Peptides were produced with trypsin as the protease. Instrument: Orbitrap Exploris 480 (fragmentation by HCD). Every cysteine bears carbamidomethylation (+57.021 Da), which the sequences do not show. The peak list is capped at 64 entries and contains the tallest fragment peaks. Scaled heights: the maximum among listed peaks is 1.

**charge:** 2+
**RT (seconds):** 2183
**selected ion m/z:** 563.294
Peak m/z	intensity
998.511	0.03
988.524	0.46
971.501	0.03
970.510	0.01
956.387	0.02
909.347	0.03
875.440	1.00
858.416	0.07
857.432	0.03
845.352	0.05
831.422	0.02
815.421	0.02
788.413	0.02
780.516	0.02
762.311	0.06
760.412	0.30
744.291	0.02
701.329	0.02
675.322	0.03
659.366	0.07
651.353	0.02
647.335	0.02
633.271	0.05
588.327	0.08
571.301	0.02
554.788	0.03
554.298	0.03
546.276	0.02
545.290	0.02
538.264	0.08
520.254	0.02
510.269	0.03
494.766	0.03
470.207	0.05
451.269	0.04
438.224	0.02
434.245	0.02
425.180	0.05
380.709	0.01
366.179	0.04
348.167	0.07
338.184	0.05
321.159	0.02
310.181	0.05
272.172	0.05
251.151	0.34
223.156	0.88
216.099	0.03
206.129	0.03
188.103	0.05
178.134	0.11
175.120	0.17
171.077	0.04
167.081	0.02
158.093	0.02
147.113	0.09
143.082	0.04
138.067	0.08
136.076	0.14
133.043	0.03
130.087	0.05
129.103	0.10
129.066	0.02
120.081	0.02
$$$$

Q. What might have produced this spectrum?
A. HIDTAHLYR (prob. 99%)

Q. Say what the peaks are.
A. 875.440 y7, 223.156 a2, 988.524 y8, 251.151 b2, 760.412 y6, 175.120 y1, 136.076 Imm-Y, 538.264 b5, 588.327 y4, 659.366 y5, 858.416 y7-17, 348.167 b3-18, 425.180 int. DTAH, 338.184 y2, 366.179 b3, 451.269 y3, 857.432 y7-18, 494.766 y8^2, 675.322 b6, 554.788 precursor-17^2, 971.501 y8-17, 510.269 a5, 520.254 b5-18, 438.224 y7^2, 571.301 y4-17, 158.093 y1-17, 788.413 b7, 321.159 y2-17, 434.245 y3-17, 970.510 y8-18, 380.709 y6^2
Probably mixed in: NTM[Oxidation]EYCYK (2+, m/z 562.72): 147.113 y1, 216.099 b2, 470.207 y3, 633.271 y4, 762.311 y5, 909.347 y6